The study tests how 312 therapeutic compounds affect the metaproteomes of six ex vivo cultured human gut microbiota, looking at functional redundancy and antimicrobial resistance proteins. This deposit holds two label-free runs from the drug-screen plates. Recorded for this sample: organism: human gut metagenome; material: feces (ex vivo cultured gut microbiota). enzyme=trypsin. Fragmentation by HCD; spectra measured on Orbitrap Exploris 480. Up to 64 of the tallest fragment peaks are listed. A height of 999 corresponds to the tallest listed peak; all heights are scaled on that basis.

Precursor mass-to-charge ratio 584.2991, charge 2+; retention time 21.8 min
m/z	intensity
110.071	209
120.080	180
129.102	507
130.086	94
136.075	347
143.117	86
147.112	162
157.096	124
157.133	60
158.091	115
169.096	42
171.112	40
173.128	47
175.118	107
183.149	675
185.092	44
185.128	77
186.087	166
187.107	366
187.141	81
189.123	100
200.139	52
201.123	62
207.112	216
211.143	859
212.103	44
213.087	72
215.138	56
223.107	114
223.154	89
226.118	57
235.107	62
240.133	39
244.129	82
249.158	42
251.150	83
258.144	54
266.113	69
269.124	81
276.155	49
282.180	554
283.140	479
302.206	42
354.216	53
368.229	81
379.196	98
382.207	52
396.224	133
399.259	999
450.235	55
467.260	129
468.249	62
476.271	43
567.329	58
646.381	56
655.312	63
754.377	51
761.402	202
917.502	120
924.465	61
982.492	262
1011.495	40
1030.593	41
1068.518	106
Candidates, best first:
1. VGSYN(+0.98)GLTVEK (0.98)
PTMs: deamidation on N5; Chemical formula: C51H82N12O19; Theoretical neutral mass: 1166.5819 Da; Intensity explained: 21%; Bonds covered: 8 of 10; Measured neutral mass: 1166.584 Da; Residues the ladder does not order: G6-L7, T8-V9
Peak identities:
  147.112 y1
  276.155 y2
  476.271 y4
  646.381 y6
  761.402 y7
  924.465 y8
  1011.495 y9
  1068.518 y10
  157.096 b2
  244.129 b3
  130.086 y1-NH3
  258.144 y2-H2O
  226.118 b3-H2O
  129.102 a2
  136.075 Y immonium